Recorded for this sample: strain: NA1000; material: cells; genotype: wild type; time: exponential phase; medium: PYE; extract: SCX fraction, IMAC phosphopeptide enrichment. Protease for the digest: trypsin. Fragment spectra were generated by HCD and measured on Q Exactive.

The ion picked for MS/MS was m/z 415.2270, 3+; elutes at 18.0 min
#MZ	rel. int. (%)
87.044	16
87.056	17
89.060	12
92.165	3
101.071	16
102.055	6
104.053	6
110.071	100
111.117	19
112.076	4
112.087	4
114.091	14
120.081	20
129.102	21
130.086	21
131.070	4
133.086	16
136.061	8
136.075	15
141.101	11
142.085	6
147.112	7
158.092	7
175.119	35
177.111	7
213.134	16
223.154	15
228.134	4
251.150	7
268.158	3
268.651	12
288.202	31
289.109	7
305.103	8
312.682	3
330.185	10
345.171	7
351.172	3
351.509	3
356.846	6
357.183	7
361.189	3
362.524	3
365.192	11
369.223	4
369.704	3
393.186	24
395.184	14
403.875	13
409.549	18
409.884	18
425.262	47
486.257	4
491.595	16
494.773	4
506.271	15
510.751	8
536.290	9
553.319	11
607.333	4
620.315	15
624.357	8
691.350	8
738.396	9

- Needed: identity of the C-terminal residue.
  Arginine (R).

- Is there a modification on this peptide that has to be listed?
  Yes, list formylation on the N-terminus.

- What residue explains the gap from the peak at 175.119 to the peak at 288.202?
  Gap: 113.083 | Match: leucine or isoleucine (L/I) | Residue mass: 113.084

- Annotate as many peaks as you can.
    175.119 y1 +R
  288.202 y2 +L
  425.262 y3 +H
  213.134 y3^2
  553.319 y4 +Q
  624.357 y5 +A
  312.682 y5^2
  738.396 y6 +N
  369.704 y6^2
  494.773 y8^2 +HI
  330.185 y8^3
  142.085 b1 +(fo)-L
  393.186 b3 +NH
  506.271 b4 +I
  620.315 b5 +N
  691.350 b6 +A
  158.092 y1-17
  536.290 y4-17
  268.651 y4-17^2
  607.333 y5-17
  361.189 y6-17^2
  486.257 y8-17^2
  114.091 a1
  228.134 a2
  365.192 a3
  409.549 prec-17^3
  223.154 int. HI-28
  251.150 int. HI
  87.056 immonium N
  101.071 immonium Q
  110.071 immonium H
  112.087 immonium R-17
  409.884 prec-17^3+i

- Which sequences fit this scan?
  * (fo)-LNHINAQHLR (90%)